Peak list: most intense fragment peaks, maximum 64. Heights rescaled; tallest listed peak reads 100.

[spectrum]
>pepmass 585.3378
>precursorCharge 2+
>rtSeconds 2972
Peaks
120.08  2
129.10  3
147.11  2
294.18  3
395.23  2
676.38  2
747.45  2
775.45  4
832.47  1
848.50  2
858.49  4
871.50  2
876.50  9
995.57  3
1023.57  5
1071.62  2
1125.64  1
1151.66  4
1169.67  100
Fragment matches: imm F = 120.08, y1-H2O = 129.10, y1 = 147.11, y2 = 294.18, y3 = 395.23, b6 = 676.38, a7 = 747.45, b7 = 775.45, a8 = 848.50, b8-H2O = 858.49, b8 = 876.50, a9 = 995.57, b9 = 1023.57, prec = 1169.67
Interpretation: RLFGTTVTFK (prob. 90%)
Chemical formula: C55H88N14O14
Calculated monoisotopic mass: 1168.6604 Da
Mass error: +0.5 ppm
Cleavages seen: 4 of 9
From protein: V-type proton ATPase subunit S1 (ATP6AP1, Q15904)
Protein positions: 315-324

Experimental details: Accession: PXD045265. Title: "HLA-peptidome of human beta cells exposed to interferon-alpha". Species: Homo sapiens. Conditions of this sample: strain: ECN90 beta-cell line; material: pancreatic beta cells; treatment: interferon-alpha; fraction: odd HPLC fractions pool. Keep in mind that nobody digested this sample with a protease before measuring it. The instrument in this experiment was Q Exactive HF.